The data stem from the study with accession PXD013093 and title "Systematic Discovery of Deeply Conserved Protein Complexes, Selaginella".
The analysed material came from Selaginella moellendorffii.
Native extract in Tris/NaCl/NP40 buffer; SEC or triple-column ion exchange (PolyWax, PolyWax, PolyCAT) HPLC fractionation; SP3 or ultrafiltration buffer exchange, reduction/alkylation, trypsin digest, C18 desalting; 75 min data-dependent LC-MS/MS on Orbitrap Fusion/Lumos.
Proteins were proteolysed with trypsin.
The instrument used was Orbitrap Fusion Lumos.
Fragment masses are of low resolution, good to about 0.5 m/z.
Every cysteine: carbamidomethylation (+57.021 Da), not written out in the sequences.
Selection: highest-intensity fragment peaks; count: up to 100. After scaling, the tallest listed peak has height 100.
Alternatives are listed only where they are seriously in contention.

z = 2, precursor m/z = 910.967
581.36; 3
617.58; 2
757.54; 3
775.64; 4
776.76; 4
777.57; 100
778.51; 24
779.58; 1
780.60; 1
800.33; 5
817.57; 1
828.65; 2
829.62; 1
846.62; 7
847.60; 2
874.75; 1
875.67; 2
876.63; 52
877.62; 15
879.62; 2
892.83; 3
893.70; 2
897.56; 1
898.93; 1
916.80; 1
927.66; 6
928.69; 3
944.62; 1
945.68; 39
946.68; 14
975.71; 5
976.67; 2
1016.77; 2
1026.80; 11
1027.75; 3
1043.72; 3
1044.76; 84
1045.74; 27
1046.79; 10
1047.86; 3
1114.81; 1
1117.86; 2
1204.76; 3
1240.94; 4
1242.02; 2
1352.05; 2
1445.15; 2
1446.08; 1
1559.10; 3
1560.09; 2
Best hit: EVQIFSAAVVPVGFNPM[+15.9949], 98%
Modifications: oxidation on M17
Explained intensity: 87%
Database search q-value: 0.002
Cleavage: one end was not made by the enzyme
Peak identities:
ion	m/z
y5	581.36
b7-H2O	757.54
b7	775.64
y7	777.57
y7 M+1	778.51
b8-H2O	828.65
b8	846.62
b8 M+1	847.60
y8	876.63
y8 M+1	877.62
b9-H2O	927.66
b9	945.68
b9 M+1	946.68
y9	975.71
y9 M+1	976.67
b10-H2O	1026.80
b10	1044.76
b10 M+1	1045.74
y11	1117.86
y12	1204.76
b12	1240.94
b12 M+1	1242.02
b15	1559.10
b15 M+1	1560.09